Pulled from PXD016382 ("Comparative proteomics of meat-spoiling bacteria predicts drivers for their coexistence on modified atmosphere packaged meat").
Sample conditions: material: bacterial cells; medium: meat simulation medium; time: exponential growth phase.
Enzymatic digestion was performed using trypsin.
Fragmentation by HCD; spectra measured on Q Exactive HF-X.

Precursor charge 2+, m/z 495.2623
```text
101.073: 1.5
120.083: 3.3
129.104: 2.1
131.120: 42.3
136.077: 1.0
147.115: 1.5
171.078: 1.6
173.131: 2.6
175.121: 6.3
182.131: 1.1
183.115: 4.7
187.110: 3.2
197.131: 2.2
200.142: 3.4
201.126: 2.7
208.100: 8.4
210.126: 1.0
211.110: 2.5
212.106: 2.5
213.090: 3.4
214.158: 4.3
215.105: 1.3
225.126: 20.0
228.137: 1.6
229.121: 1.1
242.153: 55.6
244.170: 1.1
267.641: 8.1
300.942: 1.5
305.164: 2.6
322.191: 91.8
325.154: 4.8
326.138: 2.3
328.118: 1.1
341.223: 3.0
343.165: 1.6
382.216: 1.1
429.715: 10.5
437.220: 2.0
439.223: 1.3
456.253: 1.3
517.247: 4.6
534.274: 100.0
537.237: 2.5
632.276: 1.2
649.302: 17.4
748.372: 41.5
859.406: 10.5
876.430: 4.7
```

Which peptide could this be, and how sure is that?
LQVDPDFR
Confidence in the match: 99%

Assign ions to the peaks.
  101.073 imm Q
  120.083 imm F
  175.121 y1
  187.110 internal VD-CO
  200.142 internal QV-CO
  213.090 internal DP
  214.158 a2
  215.105 internal VD
  225.126 b2-NH3
  228.137 internal QV
  242.153 b2
  267.641 y4 2+
  305.164 y2-NH3
  322.191 y2
  325.154 y5 2+
  328.118 internal DPD
  341.223 b3
  343.165 internal QVD
  429.715 y7-H2O 2+
  437.220 y3
  439.223 b4-NH3
  456.253 b4
  517.247 y4-NH3
  534.274 y4
  632.276 y5-NH3
  649.302 y5
  748.372 y6
  859.406 y7-NH3
  876.430 y7

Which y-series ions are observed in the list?
y1, y2, y3, y4, y5, y6 and y7.

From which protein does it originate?
Small ribosomal subunit protein uS9 (rpsI, A0AAW9JXT7, Carnobacterium maltaromaticum), residues 88 to 95.

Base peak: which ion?
At m/z 534.274: y4, corresponding to the last 4 residues (PDFR), charge 1+.